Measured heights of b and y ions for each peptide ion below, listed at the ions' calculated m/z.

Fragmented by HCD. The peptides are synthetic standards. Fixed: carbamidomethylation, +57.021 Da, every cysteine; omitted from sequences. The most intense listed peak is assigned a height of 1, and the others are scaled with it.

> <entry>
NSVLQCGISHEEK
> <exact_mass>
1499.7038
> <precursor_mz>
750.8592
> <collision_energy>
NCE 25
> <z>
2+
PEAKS
(147.1128 0.08) y1
(202.0822 0.28) b2
(276.1554 0.18) y2
(301.1506 1.00) b3
(405.1980 0.11) y3
(414.2347 0.29) b4
(542.2569 0.15) y4
(542.2933 0.08) b5
(544.2455 0.10) y9^2+
(600.7875 0.47) y10^2+
(629.2889 0.43) y5
(650.3217 0.51) y11^2+
(677.8065 0.04) b12^2+
(693.8377 0.29) y12^2+
(702.3239 0.07) b6
(759.3454 0.04) b7
(799.3945 0.37) y7
(872.4294 0.07) b8
(959.4251 0.63) y8
(1087.4836 0.58) y9
(1096.5204 0.06) b10
(1200.5677 0.82) y10
(1225.5630 0.12) b11
(1299.6361 0.10) y11
(1354.6056 0.09) b12
END

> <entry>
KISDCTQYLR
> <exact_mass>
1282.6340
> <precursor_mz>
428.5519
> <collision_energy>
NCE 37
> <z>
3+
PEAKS
(175.1190 0.81) y1
(242.1863 0.11) b2
(288.2030 0.43) y2
(329.2183 0.11) b3
(444.2453 0.30) b4
(451.2664 1.00) y3
(579.3250 0.42) y4
(604.2759 0.07) b5
(680.3726 0.10) y5
(705.3236 0.01) b6
END

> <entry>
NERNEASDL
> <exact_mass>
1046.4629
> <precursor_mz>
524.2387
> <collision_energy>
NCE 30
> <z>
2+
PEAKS
(132.1019 0.55) y1
(244.0928 0.09) b2
(247.1288 0.83) y2
(322.1433 0.23) b5^2+
(334.1609 0.16) y3
(357.6619 0.17) b6^2+
(401.1779 0.07) b7^2+
(458.6914 0.16) b8^2+
(514.2368 0.04) b4
(643.2794 0.44) b5
(714.3165 0.78) b6
(801.3486 0.76) b7
(804.3846 0.09) y7
(916.3755 1.00) b8
END